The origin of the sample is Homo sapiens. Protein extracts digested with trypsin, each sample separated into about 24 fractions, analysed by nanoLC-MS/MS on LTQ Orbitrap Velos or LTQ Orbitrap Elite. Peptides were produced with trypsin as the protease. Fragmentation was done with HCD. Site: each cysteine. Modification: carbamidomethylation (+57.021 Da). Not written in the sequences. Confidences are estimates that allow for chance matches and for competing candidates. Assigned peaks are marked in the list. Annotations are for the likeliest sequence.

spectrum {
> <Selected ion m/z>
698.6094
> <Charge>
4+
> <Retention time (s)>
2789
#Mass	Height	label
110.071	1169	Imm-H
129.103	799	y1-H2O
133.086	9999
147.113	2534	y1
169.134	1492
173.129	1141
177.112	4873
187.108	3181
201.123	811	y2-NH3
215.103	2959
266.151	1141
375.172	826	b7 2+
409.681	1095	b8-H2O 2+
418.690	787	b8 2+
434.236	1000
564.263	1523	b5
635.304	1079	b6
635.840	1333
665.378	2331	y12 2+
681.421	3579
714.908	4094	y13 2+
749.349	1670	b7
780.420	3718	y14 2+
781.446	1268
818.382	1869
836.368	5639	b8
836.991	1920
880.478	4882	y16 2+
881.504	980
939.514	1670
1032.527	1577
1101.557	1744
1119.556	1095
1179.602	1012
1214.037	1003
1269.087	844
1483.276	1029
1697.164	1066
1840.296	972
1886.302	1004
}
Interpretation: (ac)-NGNHVANSPVSIMVVQSEIGDARRAK (confidence 90%)
Modified residues: acetylation on the N-terminus; Monoisotopic mass: 2790.4195 Da; Mass error: -3.9 ppm; Bonds covered: 9 of 25; Source protein: Filamin-B (FLNB, O75369); Protein positions: 1981-2006; Neutral mass: 2790.408 Da